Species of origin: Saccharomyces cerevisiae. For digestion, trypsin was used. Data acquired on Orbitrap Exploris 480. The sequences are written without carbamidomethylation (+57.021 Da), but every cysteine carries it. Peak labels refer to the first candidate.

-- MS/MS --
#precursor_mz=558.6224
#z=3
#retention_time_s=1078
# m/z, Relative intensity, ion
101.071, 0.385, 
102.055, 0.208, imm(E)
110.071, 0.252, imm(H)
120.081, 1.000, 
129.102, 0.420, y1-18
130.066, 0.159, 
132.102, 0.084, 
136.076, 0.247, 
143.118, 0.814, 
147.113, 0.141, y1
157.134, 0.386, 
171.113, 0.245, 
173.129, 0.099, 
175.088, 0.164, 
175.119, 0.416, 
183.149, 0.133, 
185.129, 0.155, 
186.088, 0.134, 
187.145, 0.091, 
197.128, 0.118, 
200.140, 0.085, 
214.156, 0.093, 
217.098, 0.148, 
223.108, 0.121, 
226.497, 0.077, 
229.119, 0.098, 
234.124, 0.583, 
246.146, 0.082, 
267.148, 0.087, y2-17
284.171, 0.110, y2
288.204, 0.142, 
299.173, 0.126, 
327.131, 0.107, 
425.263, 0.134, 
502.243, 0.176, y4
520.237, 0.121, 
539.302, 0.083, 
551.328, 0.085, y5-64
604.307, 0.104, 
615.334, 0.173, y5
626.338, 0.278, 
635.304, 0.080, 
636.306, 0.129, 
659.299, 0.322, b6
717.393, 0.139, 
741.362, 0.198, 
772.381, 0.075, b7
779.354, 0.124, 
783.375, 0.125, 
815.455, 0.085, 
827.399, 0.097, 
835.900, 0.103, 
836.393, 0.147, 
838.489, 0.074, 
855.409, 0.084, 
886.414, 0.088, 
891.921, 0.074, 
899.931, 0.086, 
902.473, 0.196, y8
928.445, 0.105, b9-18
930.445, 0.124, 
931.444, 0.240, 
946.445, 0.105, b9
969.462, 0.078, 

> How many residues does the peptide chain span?
Residues: 15.

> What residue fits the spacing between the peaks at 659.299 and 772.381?
Delta = 113.082; match: leucine or isoleucine (L/I) (residue mass 113.084).

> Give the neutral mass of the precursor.
1672.845 Da, calculated as (m/z − 1.00728) × 3.

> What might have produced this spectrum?
KTGENEISSLLAM(+15.99)HK - almost certain, 99%